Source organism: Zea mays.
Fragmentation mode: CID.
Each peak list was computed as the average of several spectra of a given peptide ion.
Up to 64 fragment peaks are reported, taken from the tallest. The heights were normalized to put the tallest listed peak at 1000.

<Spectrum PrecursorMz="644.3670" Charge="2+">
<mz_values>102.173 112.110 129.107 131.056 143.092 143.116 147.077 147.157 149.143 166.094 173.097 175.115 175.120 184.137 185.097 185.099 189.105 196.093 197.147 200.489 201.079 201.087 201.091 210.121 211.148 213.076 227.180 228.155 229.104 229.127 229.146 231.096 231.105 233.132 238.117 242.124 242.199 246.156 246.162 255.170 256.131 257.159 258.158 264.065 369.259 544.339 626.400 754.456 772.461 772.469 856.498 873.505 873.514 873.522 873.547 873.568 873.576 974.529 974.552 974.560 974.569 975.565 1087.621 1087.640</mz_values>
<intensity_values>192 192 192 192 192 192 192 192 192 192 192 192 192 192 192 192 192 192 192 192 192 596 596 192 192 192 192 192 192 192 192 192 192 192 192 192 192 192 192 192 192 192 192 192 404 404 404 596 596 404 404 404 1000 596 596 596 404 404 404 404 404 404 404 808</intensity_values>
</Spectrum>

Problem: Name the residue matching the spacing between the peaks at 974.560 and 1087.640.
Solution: The interval measures 113.080 and matches leucine or isoleucine (L/I), residue mass 113.084.

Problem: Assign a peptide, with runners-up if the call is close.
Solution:
- AELTTEQVLKR: almost certain, 99%

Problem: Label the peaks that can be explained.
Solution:
m/z 175.120: y(1)
m/z 201.087: b(2)
m/z 626.400: y(5)-NH3
m/z 754.456: y(6)-H2O
m/z 772.469: y(6)
m/z 856.498: y(7)-NH3
m/z 873.514: y(7)
m/z 974.560: y(8)
m/z 975.565: y(8) isotope
m/z 1087.640: y(9)

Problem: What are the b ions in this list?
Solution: b2.

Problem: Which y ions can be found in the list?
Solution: y1, y6, y7, y8 and y9.

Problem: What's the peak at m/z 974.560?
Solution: At m/z 974.560 the ion is y(8), which denotes the last 8 residues (TTEQVLKR), charge 1+.

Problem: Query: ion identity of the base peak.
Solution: The peak at m/z 873.514 is the ion y(7), which here means the last 7 residues (TEQVLKR), charge 1+.